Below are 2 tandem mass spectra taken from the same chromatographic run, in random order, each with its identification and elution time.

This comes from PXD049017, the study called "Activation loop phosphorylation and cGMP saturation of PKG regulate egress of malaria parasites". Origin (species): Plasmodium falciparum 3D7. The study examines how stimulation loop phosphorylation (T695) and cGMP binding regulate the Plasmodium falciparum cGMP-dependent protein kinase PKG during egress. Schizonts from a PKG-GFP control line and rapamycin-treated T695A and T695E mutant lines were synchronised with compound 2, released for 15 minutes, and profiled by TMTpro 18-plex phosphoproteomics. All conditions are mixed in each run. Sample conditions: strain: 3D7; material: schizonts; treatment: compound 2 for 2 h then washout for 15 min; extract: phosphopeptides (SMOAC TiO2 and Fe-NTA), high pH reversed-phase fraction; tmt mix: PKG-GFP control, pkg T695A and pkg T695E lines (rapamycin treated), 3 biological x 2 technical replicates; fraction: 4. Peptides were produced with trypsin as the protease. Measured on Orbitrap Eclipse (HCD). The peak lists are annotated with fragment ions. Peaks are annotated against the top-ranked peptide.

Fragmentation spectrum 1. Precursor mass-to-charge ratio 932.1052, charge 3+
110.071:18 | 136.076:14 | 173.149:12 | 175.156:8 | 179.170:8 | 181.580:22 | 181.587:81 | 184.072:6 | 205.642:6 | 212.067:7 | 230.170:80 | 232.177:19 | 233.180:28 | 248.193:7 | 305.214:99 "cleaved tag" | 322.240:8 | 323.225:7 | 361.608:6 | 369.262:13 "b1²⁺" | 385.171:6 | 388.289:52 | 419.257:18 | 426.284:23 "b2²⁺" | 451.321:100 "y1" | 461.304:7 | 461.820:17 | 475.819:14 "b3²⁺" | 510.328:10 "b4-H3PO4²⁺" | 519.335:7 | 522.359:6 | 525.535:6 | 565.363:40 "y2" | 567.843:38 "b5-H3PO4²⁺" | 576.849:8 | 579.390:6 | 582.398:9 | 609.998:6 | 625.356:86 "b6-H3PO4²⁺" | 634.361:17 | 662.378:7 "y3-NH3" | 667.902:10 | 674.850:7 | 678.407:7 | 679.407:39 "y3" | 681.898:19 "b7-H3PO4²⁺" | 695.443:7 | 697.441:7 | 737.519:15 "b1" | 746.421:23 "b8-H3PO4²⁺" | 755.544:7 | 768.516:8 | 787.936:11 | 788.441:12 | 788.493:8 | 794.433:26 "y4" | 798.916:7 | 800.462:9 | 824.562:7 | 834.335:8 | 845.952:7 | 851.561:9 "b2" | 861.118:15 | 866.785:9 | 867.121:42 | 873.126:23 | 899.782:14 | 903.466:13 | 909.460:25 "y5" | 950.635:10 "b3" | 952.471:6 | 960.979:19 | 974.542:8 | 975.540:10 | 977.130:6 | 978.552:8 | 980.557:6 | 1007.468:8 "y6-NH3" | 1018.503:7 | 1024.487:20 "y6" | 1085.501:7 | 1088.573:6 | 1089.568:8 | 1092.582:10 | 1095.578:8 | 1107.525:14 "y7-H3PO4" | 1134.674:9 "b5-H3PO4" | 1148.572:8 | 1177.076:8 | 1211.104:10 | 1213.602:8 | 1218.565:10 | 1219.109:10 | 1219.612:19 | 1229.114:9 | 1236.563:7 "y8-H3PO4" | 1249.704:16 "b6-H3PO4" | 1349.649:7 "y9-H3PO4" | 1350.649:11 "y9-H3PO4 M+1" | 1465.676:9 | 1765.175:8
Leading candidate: [+304.2071]-K[+304.2071]NVS[+79.9663]DDIET[+79.9663]DDDNNK[+304.2071] - 0.99
Eluted at 64.3 min

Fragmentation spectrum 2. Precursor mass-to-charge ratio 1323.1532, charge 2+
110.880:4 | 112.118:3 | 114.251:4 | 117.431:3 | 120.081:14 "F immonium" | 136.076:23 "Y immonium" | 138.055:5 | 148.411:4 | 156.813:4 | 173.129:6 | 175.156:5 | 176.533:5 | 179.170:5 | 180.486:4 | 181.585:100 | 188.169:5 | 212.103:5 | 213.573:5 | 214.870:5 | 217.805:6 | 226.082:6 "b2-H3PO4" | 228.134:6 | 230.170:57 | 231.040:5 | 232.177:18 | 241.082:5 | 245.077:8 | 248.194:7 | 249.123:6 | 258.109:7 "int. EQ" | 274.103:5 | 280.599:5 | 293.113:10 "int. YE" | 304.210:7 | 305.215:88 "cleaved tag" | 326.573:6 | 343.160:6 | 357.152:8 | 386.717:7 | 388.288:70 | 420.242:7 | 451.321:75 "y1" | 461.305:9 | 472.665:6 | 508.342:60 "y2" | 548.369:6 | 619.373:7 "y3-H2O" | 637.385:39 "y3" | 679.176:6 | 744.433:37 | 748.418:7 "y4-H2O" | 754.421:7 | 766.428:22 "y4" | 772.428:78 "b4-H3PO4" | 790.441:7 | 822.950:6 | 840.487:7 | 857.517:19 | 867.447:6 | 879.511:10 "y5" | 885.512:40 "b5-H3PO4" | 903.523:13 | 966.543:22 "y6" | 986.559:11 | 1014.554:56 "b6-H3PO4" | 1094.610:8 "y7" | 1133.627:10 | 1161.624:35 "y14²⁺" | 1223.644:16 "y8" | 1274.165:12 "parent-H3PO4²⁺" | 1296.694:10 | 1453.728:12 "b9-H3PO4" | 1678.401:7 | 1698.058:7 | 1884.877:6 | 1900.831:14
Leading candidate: [+42.0106]-S[+79.9663]NNK[+304.2071]IEFYEQSLEEGK[+304.2071] - 0.95; alternatively [+42.0106]-SNNK[+304.2071]IEFY[+79.9663]EQSLEEGK[+304.2071] - 0.05
Eluted at 121.4 min